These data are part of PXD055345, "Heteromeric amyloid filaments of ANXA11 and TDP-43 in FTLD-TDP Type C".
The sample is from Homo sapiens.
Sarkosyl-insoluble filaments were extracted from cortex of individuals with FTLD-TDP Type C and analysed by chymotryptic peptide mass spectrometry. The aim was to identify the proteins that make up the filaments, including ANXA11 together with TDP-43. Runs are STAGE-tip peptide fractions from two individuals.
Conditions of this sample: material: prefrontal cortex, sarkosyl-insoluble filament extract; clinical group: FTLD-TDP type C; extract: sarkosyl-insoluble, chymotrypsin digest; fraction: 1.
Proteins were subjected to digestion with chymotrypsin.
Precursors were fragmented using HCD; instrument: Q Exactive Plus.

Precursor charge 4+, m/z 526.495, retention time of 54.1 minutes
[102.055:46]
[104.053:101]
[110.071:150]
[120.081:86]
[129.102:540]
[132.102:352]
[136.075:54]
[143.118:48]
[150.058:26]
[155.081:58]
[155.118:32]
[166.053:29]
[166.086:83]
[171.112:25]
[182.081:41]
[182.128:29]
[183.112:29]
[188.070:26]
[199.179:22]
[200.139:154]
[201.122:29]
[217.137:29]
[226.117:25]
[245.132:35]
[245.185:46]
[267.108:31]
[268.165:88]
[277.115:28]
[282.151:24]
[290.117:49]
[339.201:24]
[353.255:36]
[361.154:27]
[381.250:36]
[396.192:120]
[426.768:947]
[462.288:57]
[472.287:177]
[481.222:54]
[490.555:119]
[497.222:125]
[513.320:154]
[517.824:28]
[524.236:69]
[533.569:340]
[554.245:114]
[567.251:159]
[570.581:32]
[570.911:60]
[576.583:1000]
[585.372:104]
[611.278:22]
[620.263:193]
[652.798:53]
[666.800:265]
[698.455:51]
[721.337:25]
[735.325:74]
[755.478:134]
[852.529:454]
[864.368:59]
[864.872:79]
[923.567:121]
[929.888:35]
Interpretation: RREAYDSDNPQHEEMLL 0.99
Formula: C87H135N27O32S
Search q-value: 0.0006
Residues the ladder does not order: R1-D6, S7-D8, P10-Q11
Assigned peaks:
- y1, 132.102
- y2, 245.185
- b6++, 396.192
- b8++, 497.222
- b9++, 554.245
- b11++, 666.800
- b12++, 735.325
- b12+++, 490.555
- b13+++, 533.569
- b14++, 864.368
- b14+++, 576.583
- b15++, 929.888
- b15+++, 620.263
- internal ML-CO, 217.137
- internal PQ, 226.117
- internal ML, 245.132
- internal HE, 267.108
- immonium E, 102.055
- immonium M, 104.053
- immonium H, 110.071
- immonium Y, 136.075
- b14++ iso1, 864.872